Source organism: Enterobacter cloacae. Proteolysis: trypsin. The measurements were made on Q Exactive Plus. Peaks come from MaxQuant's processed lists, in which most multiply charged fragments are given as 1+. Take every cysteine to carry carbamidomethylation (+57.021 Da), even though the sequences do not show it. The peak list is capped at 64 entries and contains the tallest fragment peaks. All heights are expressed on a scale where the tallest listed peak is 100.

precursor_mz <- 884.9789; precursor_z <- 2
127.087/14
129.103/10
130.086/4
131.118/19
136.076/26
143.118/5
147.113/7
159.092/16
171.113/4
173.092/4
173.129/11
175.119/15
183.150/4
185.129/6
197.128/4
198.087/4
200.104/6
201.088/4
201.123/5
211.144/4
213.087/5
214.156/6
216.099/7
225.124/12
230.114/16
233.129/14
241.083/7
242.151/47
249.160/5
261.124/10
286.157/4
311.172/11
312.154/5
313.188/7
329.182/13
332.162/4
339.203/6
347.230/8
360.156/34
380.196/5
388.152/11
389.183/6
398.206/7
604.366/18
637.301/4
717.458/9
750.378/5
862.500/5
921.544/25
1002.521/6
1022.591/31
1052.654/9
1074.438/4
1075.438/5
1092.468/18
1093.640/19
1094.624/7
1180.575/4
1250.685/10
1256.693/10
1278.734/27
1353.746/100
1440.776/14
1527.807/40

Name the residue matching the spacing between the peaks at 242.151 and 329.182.
The separation is 87.031, consistent with serine (S) at residue mass 87.032.

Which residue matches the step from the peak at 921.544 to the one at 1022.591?
The difference is 101.047, which corresponds to threonine (T), residue mass 101.048.

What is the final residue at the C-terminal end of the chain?
That is lysine (K).

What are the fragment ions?
y13 (1353.746), b2 (242.151), y15 (1527.807), y10 (1022.591), immonium Y (136.076), y9 (921.544), y6 (604.366), ATG internal (230.114), y14 (1440.776), PY-CO internal (233.129), b3 (329.182), b2-NH3 (225.124), IS-CO internal (173.129), b3-H2O (311.172), PY internal (261.124), y12 (1256.693), y1-H2O (129.103), y7 (717.458), y3 (347.230), y1 (147.113), b4-H2O (398.206), QS internal (216.099), a2 (214.156), b3-NH3 (312.154), GI-CO internal (143.118), IS internal (201.123), y1-NH3 (130.086), PYA internal (332.162), QS-H2O internal (198.087), GI internal (171.113), AT internal (173.092), PYATGF internal (637.301)

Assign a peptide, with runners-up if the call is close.
LQSSPYATGFISGISLK (confidence 99%)